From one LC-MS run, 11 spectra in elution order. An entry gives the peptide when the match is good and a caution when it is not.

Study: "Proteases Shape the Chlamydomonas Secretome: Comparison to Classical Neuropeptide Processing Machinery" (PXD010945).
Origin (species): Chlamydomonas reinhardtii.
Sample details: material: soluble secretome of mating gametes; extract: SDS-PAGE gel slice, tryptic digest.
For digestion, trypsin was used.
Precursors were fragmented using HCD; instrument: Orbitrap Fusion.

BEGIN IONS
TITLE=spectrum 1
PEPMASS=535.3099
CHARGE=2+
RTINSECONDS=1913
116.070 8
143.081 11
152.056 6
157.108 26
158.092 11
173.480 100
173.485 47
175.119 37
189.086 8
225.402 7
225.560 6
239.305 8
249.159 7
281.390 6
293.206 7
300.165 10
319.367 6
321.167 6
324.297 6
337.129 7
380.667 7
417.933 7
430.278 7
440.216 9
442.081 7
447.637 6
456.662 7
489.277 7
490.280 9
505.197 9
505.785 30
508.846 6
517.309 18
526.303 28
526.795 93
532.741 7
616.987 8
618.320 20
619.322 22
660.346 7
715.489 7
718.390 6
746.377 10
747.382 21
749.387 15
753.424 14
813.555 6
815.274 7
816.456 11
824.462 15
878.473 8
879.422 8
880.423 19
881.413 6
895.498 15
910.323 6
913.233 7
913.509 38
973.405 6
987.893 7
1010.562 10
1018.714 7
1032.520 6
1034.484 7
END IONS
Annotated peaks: 157.108 y1-H2O, 158.092 y1-NH3, 175.119 y1, 300.165 y3-NH3, 430.278 y4, 517.309 y5, 526.303 p-H2O++, 526.795 p-NH3++, 753.424 b7, 816.456 y8, 824.462 b8, 878.473 b9-NH3, 895.498 b9, 913.509 y9
Proposed sequence: RPVAESLAAR
Chance of being right: 0.99
Molecular formula: C45H80N16O14
Calculated monoisotopic mass: 1068.6040 Da
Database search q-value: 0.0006
Organism: Chlamydomonas reinhardtii

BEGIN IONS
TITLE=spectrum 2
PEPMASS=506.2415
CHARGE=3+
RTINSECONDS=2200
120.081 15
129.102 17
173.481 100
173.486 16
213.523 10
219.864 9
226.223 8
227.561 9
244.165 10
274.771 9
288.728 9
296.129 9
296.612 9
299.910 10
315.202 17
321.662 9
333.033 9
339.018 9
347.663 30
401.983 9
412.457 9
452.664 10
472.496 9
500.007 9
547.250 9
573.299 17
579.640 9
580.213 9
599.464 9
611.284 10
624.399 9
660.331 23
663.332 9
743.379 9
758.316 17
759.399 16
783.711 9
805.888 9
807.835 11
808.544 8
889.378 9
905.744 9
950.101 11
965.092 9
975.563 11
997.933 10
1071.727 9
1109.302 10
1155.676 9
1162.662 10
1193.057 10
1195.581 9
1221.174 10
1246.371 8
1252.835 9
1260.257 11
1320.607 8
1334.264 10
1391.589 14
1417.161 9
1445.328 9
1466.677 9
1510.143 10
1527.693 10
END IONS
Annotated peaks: 120.081 imm F, 129.102 y1-H2O, 315.202 y3, 321.662 y7-H2O++, 573.299 y6, 611.284 b5, 660.331 y7, 758.316 b6, 759.399 y8
Proposed sequence: FKDGYM(ox)VSSGNPAK
Chance of being right: 0.90
Molecular formula: C66H101N17O22S
Calculated monoisotopic mass: 1515.7028 Da
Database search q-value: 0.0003
Organism: Chlamydomonas reinhardtii

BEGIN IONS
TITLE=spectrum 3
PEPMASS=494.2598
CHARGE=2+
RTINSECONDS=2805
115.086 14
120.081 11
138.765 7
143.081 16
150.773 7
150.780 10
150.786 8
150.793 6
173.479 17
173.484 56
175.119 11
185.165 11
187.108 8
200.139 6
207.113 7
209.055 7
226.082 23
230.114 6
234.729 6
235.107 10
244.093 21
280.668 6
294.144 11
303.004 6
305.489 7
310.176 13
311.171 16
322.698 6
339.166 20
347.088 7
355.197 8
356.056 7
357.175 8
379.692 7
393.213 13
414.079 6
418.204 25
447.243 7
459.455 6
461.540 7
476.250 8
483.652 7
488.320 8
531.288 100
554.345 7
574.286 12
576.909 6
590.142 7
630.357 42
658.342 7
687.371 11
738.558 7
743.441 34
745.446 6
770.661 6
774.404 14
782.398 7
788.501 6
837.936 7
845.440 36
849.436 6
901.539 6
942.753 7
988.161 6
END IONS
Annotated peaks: 115.086 a2, 143.081 b2, 310.176 y2, 574.286 y4, 687.371 y5, 774.404 y6, 845.440 y7
Proposed sequence: AAASLTYYK
Chance of being right: 0.90
Molecular formula: C46H70N10O14
Calculated monoisotopic mass: 986.5073 Da
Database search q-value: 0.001
Organism: Chlamydomonas reinhardtii
Apparently also in the isolation window: ENLVINER (2+, m/z 493.77): 175.119 y1, 244.093 b2, 357.175 b3, 418.204 y3, 531.288 y4, 630.357 y5, 743.441 y6

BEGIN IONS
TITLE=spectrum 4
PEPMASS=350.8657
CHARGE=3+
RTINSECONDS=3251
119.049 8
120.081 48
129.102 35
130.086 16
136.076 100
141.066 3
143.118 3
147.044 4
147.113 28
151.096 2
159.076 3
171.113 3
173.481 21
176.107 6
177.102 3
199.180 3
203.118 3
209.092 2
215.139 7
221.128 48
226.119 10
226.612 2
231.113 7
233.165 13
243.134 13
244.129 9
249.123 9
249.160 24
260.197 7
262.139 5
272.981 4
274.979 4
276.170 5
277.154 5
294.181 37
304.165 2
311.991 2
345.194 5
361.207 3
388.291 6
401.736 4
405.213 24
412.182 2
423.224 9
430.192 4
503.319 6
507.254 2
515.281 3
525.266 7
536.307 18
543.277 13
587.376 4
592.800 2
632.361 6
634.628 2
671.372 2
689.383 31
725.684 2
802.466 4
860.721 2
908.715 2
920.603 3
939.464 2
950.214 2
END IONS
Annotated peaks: 120.081 imm F, 129.102 y1-H2O, 130.086 y1-NH3, 147.113 y1, 221.128 a2, 231.113 b2-H2O, 249.123 b2, 260.197 y2, 345.194 y6++, 388.291 y3, 401.736 y7++, 430.192 internal-GEDK, 503.319 y4, 632.361 y5, 671.372 y6-H2O, 689.383 y6, 802.466 y7
Proposed sequence: TFLGEDKLK
Chance of being right: 0.99
Molecular formula: C48H79N11O15
Calculated monoisotopic mass: 1049.5757 Da
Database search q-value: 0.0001
Organism: Chlamydomonas reinhardtii

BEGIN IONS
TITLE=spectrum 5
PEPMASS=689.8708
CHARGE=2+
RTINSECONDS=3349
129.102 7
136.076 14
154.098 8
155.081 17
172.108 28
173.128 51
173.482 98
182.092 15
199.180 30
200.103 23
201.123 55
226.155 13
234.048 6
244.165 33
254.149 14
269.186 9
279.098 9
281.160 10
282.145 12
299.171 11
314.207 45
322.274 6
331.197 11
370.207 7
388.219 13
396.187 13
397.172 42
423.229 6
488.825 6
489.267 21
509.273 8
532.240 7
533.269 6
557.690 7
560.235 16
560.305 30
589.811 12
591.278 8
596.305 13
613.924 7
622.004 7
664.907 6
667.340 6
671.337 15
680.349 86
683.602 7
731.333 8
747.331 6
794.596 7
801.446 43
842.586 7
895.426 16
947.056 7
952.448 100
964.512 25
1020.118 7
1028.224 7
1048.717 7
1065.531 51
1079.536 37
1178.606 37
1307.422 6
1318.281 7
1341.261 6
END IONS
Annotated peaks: 129.102 y1-H2O, 136.076 imm Y, 173.128 a2, 201.123 b2, 314.207 b3, 509.273 y5, 533.269 y12++, 589.811 y13++, 596.305 y6, 667.340 y7, 895.426 y10, 952.448 y11, 1065.531 y12, 1178.606 y13
Proposed sequence: TVILGGGNASGYAAK
Chance of being right: 0.99
Molecular formula: C60H99N17O20
Calculated monoisotopic mass: 1377.7252 Da
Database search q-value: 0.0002
Organism: Chlamydomonas reinhardtii
Apparently also in the isolation window: QAVDYLQATGSPK (2+, m/z 689.35): 200.103 b2, 244.165 y2, 299.171 b3, 331.197 y3, 388.219 y4, 489.267 y5, 560.305 y6, 801.446 y8, 964.512 y9, 1079.536 y10

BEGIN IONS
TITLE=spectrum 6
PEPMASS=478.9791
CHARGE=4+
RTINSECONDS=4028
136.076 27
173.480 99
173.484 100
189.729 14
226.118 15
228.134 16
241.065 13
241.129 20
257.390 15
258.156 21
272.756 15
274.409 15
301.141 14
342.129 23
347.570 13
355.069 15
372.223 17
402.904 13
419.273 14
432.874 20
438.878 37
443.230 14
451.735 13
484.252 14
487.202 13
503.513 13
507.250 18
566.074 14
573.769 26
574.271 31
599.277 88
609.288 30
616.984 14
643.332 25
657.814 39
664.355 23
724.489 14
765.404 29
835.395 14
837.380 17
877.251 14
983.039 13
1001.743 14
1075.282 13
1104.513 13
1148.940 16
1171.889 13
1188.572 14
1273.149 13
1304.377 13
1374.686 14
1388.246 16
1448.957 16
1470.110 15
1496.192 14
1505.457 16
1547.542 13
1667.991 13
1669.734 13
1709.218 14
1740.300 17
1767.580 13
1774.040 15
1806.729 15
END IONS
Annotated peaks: 241.129 b2-NH3, 258.156 b2, 342.129 internal-PED, 438.878 y11+++, 451.735 y7++, 484.252 b4, 507.250 y8-H2O++, 573.769 y9++, 574.271 y9++ isotope, 599.277 b5, 609.288 y10++, 657.814 y11++, 664.355 y5, 765.404 y6
Proposed sequence: TRPEDPADEHTGWVFR
Chance of being right: 0.99
Molecular formula: C84H121N25O27
Calculated monoisotopic mass: 1911.8864 Da
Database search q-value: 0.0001
Organism: Chlamydomonas reinhardtii

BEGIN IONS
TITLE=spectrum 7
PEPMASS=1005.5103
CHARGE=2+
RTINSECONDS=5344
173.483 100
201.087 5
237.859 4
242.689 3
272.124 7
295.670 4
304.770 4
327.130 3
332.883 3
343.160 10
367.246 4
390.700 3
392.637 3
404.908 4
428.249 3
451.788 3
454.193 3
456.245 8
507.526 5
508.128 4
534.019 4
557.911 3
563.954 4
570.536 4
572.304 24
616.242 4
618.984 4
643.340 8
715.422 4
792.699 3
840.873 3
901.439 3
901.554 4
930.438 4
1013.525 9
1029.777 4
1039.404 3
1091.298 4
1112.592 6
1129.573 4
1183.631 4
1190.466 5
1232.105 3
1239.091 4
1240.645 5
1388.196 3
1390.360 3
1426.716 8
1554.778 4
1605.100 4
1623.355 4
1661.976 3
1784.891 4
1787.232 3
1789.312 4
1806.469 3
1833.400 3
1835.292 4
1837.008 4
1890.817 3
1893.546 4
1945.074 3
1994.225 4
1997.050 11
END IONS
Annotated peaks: 201.087 b2, 272.124 b3, 327.130 internal-PDN, 343.160 b4, 428.249 a5, 456.245 b5, 572.304 y5, 643.340 y6, 1013.525 y9, 1112.592 y10, 1183.631 y11, 1240.645 y12, 1426.716 y14, 1554.778 y15
Proposed sequence: AEAALQDAGAVLEQAPDNVK
Chance of being right: 0.99
Molecular formula: C85H140N24O32
Calculated monoisotopic mass: 2009.0065 Da
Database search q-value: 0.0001
Organism: Chlamydomonas reinhardtii

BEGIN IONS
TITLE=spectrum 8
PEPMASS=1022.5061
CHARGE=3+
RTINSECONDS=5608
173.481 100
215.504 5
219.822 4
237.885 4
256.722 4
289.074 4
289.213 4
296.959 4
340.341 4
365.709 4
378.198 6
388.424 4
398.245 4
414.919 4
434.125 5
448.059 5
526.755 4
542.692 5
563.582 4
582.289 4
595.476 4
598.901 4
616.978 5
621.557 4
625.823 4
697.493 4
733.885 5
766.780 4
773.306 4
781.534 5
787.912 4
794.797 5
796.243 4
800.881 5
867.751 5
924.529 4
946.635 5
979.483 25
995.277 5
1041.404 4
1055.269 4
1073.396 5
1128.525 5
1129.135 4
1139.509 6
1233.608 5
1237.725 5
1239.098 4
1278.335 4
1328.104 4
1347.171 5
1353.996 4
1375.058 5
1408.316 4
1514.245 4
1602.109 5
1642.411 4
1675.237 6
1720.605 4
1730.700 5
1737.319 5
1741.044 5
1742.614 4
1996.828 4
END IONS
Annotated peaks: 378.198 y4, 582.289 b6-H2O, 800.881 y15++, 979.483 y10, 1139.509 y11, 1233.608 y23++, 1347.171 y25++
Proposed sequence: AATEQVGQDKPVQIANYLC(cam)PGNYAVSGSK
Chance of being right: 0.60
Other candidates: anything else (confidence 0.40)

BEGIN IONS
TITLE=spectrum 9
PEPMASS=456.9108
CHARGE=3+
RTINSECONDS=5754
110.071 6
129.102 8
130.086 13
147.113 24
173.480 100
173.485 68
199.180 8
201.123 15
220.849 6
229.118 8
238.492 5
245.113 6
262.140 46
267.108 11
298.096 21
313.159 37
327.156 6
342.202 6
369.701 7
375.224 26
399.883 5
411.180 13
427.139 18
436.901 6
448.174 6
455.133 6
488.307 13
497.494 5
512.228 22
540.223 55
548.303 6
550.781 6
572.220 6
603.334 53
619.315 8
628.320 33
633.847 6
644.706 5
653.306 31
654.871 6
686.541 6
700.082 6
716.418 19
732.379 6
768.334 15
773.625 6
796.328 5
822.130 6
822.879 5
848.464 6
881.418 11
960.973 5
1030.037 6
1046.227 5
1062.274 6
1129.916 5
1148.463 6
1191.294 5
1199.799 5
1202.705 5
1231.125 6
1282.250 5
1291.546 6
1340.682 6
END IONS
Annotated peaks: 110.071 imm H, 129.102 y1-H2O, 130.086 y1-NH3, 147.113 y1, 201.123 internal-LD-CO, 229.118 internal-LD, 245.113 y2-NH3, 262.140 y2, 267.108 internal-HE, 298.096 internal-C(cam)H, 327.156 b5++, 342.202 internal-ILD, 375.224 y3, 411.180 b3, 427.139 internal-C(cam)HE, 488.307 y4, 512.228 a4, 540.223 b4, 548.303 y9++, 603.334 y5, 619.315 y10-H2O++, 628.320 y10++, 653.306 b5, 716.418 y6, 881.418 b7
Proposed sequence: IC(cam)HEILDLLDK
Chance of being right: 0.99
Molecular formula: C60H101N15O19S
Calculated monoisotopic mass: 1367.7119 Da
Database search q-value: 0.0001
Organism: Chlamydomonas reinhardtii

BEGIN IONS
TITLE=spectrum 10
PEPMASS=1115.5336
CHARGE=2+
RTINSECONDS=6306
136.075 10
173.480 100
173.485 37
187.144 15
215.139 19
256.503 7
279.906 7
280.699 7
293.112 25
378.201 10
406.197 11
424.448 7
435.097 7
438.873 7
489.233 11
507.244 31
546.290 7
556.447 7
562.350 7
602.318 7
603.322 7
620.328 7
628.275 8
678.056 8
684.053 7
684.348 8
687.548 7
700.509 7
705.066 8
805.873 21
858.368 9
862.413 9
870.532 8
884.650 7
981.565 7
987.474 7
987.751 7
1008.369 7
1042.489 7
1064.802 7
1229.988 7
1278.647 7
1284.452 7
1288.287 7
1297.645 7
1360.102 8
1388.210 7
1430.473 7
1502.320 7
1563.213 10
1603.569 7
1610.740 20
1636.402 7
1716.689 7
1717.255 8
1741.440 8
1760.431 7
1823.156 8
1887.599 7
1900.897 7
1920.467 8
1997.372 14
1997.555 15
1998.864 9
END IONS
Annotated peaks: 136.075 imm Y, 187.144 a2, 215.139 b2, 378.201 b3, 406.197 internal-IYE, 489.233 b4-H2O, 507.244 b4, 602.318 b5-H2O, 620.328 b5, 628.275 y5, 805.873 y15++, 858.368 y7, 862.413 y16++, 1042.489 y9, 1610.740 y15
Proposed sequence: TIYEIPGADEVAIETC(cam)SFSK
Chance of being right: 0.90
Molecular formula: C98H152N22O35S
Calculated monoisotopic mass: 2229.0511 Da
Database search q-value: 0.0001
Organism: Chlamydomonas reinhardtii

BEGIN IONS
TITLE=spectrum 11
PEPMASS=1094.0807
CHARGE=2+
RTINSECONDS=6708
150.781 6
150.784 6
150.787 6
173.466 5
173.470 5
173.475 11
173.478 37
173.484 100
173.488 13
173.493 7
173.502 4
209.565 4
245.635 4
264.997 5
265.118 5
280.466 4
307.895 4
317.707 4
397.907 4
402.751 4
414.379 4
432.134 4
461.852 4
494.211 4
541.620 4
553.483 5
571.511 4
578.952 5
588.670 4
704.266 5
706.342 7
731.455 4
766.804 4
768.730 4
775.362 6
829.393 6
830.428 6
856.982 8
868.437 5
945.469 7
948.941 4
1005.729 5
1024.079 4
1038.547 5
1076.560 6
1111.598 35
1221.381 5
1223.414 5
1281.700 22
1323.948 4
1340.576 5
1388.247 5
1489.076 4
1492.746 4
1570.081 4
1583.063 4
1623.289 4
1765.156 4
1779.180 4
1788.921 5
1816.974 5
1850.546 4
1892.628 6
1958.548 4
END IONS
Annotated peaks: 265.118 b2, 706.342 b6, 775.362 b7-H2O, 830.428 y7, 945.469 b9-H2O, 1076.560 b10, 1111.598 y10, 1281.700 y12
Proposed sequence: TYEQALSLGIPLATLDEQPK
Chance of being right: 0.90
Molecular formula: C98H159N23O33
Calculated monoisotopic mass: 2186.1471 Da
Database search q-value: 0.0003
Organism: Chlamydomonas reinhardtii